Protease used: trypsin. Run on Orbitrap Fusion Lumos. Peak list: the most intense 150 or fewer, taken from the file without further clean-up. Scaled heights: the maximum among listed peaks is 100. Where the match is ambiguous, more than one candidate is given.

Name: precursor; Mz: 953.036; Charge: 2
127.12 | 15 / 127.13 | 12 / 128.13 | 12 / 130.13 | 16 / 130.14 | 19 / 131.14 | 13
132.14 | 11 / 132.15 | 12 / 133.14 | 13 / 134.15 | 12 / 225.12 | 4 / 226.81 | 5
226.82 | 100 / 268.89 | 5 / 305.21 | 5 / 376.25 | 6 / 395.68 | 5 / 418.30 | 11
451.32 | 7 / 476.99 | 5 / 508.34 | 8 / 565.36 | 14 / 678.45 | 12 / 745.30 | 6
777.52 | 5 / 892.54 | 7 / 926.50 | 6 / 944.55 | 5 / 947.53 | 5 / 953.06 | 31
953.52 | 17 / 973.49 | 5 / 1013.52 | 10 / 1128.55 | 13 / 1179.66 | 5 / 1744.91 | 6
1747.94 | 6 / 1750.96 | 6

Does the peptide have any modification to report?
Yes; a TMTpro tag on the N-terminus and a TMTpro tag on K12.

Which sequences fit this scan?
[+304.2071]-LFIVDSMASEGK[+304.2071]
Conf.: confident

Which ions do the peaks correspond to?
tag reporter: 130.14
tag reporter: 130.13
tag reporter: 127.12
b2: 565.36
y8: 1128.55
tag reporter: 131.14
tag reporter: 133.14
tag reporter: 127.13
tag reporter: 128.13
tag reporter: 132.15
b3: 678.45
tag reporter: 134.15
tag reporter: 132.14
b1: 418.30
y7: 1013.52
y2: 508.34
b5: 892.54
y1: 451.32
whole tag: 305.21
b4: 777.52

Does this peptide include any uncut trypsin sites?
None present.

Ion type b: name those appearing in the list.
b1, b2, b3, b4 and b5.

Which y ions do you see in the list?
y1, y2, y7 and y8.

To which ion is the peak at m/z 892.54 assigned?
m/z 892.54 is assigned as b5, that is, the first 5 residues (LFIVD), charge 1+.